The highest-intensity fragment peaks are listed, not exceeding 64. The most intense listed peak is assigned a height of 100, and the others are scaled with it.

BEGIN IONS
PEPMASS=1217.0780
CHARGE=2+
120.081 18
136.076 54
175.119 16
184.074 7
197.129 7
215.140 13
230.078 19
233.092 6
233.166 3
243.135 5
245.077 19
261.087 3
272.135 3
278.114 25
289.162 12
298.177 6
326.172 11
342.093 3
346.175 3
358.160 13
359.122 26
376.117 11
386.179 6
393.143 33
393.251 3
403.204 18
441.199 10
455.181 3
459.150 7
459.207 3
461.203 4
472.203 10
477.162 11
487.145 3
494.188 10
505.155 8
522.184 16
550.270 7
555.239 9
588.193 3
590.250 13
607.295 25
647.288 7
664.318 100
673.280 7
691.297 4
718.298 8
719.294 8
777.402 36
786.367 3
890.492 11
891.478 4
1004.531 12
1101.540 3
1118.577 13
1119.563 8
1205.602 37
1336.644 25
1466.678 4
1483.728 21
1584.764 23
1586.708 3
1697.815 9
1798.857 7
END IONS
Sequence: YNDELTLTFMSNNLIGGFNNR
Chance of being right: 0.99
Other contenders: n/a
Modifications: none; Theoretical neutral mass: 2432.1431 Da; Mass error: -0.7 ppm; Intensity explained: 82%; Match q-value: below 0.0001; Protein: Elongation factor 1-gamma (NCU03826, Q7S7R7); Residues the ladder does not order: Y1-N2, L5-L7
Annotation: 664.32 y6; 136.08 imm Y; 1205.60 y11; 777.40 y7; 393.14 b3; 359.12 NDE internal; 278.11 b2; 1336.64 y12; 607.30 y5; 1584.76 y14; 1483.73 y13; 230.08 ND internal; 245.08 DE internal; 120.08 imm F; 403.20 y3; 522.18 b4; 175.12 y1; 215.14 LT internal; 358.16 DEL internal; 1118.58 y10; 1004.53 y9; 289.16 y2; 890.49 y8; 376.12 b3-NH3; 472.20 NDEL internal; 494.19 a4; 719.29 b6-NH3; 505.16 b4-NH3; 718.30 b6-H2O; 647.29 y6-NH3; 197.13 LT-H2O internal; 550.27 y4; 386.18 y3-NH3; 243.14 EL internal; 1466.68 y13-NH3; 261.09 b2-NH3; 459.21 DELT internal; 1101.54 y10-NH3; 272.14 y2-NH3

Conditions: Source species: Neurospora crassa. Sample conditions: strain: FGSC 2489; genotype: wild type; medium: Vogel's salts, pre-grown on 2% sucrose; treatment: D-xylose; dose: 2 mM; time: 2 minute. Digested with trypsin. MS instrument: Q Exactive.